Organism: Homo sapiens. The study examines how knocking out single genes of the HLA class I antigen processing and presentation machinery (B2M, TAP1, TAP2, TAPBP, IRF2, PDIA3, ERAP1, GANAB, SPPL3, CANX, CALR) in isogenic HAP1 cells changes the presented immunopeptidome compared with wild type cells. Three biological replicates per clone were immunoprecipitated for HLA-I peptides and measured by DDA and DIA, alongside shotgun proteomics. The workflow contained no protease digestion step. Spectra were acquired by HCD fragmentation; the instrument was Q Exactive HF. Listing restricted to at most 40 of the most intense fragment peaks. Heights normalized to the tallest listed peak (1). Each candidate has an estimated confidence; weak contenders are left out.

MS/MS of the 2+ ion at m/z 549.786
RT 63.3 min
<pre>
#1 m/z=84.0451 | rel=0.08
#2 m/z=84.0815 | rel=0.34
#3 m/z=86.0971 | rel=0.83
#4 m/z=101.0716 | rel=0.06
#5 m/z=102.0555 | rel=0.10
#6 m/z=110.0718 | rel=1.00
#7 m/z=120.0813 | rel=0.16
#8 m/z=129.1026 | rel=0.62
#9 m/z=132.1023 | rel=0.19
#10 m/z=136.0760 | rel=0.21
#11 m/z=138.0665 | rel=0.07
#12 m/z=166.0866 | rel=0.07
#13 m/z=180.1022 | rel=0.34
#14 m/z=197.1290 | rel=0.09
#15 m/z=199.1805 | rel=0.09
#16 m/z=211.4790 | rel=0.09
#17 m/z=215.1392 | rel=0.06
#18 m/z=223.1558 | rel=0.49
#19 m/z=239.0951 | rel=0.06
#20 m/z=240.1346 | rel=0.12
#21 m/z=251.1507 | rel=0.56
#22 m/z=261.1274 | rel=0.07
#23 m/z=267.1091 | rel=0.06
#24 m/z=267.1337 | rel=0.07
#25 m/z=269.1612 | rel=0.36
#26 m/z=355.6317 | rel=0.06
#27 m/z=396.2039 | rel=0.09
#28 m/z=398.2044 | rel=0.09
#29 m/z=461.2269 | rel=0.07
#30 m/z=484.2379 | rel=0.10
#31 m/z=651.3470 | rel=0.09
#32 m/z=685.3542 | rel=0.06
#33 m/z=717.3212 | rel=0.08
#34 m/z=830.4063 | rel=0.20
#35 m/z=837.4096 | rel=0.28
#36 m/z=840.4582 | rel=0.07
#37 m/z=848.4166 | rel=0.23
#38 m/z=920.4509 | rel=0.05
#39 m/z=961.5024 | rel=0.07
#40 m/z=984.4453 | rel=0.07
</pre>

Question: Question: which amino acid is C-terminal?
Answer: It is leucine or isoleucine (L/I).

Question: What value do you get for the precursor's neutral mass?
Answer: Subtract 1.00728 from the m/z and multiply the result by 2: 1097.557 Da.

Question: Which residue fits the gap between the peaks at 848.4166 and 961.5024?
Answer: A difference of 113.0858 is observed; it matches leucine or isoleucine (L/I), residue mass 113.0841.

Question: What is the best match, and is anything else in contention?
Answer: HLYSSIEHL
How sure: almost certain

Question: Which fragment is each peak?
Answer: 84.0451 is E-H2O immonium; 86.0971 is L/I immonium; 102.0555 is E immonium; 110.0718 is H immonium; 132.1023 is y1; 136.0760 is Y immonium; 223.1558 is a2; 251.1507 is b2; 267.1091 is internal EH; 269.1612 is y2; 396.2039 is b3-H2O; 398.2044 is y3; 484.2379 is b8^2; 685.3542 is y6; 830.4063 is b7; 848.4166 is y7; 961.5024 is y8